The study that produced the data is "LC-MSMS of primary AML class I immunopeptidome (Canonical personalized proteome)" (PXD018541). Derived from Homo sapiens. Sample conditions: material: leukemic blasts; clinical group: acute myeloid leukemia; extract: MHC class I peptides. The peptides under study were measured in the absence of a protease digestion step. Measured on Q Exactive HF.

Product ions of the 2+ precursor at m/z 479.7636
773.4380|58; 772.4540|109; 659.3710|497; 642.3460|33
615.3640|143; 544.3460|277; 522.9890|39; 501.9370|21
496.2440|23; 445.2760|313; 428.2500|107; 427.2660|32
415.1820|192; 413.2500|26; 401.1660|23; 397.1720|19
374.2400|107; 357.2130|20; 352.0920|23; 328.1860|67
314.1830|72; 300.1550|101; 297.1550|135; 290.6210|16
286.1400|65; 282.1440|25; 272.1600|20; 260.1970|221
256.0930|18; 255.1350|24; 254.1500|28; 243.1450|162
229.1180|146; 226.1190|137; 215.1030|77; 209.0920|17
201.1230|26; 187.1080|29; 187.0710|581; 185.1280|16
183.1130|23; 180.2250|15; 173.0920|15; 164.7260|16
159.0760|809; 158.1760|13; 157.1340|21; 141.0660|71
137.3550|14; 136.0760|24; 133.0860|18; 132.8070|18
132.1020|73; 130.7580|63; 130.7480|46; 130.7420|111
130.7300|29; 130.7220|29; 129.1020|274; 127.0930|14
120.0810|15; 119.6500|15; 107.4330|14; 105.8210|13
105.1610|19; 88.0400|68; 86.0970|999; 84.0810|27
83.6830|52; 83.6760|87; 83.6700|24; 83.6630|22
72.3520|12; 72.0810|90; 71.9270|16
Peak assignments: y1 +I (132.10) | y2 +K (260.20) | y3 +N (374.24) | y4 +A (445.28) | y5 +V (544.35) | y6 +D (659.37) | y7 +L (772.45) | b2 +DA (187.07) | b3 +L (300.16) | b4 +D (415.18) | y3-NH3 (357.21) | y4-H2O (427.27) | y4-NH3 (428.25) | y6-NH3 (642.35) | b3-H2O (282.14) | b4-H2O (397.17) | b5-H2O (496.24) | a1 (88.04) | a2 (159.08) | a3 (272.16) | AL-CO internal (157.13) | AL internal (185.13) | DV-CO internal (187.11) | LD-CO internal (201.12) | DV internal (215.10) | LD internal (229.12) | NK internal (243.15) | DVA internal (286.14) | ANK internal (314.18) | LDV internal (328.19) | VANK internal (413.25) | immonium V (72.08) | immonium K-NH3 (84.08) | immonium L/I (86.10)
Proposed peptide: DALDVANKI, very strong, 99%
PTMs: none
Calculated mass: 957.5131 Da
Precursor error: -0.5 ppm
Share of listed intensity explained: 76%
Backbone bonds with an ion: 7 of 8
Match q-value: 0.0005
From protein: Large ribosomal subunit protein uL23 (RPL23A, P62750)
Location: 145-153
Taxon: Homo sapiens
Observed mass: 957.513 Da